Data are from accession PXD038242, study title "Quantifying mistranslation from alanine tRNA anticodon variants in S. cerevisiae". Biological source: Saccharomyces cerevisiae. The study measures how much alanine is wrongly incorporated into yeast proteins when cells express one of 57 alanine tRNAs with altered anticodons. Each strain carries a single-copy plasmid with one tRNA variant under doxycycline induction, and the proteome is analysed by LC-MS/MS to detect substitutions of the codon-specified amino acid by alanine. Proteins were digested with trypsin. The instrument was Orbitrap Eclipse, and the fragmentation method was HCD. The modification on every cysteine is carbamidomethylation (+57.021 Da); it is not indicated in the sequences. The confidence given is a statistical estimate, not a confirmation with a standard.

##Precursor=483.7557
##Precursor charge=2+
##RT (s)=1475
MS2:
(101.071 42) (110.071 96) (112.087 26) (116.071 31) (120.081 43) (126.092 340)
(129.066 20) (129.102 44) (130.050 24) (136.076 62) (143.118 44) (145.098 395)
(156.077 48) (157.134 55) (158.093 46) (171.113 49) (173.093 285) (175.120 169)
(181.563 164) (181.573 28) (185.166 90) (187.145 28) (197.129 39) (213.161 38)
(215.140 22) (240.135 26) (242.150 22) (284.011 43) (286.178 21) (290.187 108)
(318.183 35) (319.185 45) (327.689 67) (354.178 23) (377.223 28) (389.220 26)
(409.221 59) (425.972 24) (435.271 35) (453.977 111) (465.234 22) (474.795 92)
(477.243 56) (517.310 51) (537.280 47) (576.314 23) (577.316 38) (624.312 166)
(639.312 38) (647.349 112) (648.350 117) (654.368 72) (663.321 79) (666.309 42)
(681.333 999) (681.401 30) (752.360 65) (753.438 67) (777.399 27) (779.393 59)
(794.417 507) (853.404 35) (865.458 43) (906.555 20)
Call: TIANHEGPK, probability 90%
Modified residues: none
Theoretical neutral mass: 965.4930 Da
Matched intensity: 26%
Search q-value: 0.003
Protein: Mitochondrial distribution and morphology protein 12 (MDM12, Q92328)
Measured neutral mass: 965.497 Da
Order not fixed by the main ion series: N4-H5, E6-K9
Ion assignments: 681.333 = y6, 110.071 = immonium H, 663.321 = y6-H2O, 752.360 = y7, 537.280 = b5, 129.102 = y1-H2O, 865.458 = y8, 197.129 = b2-H2O, 187.145 = a2, 215.140 = b2, 286.178 = b3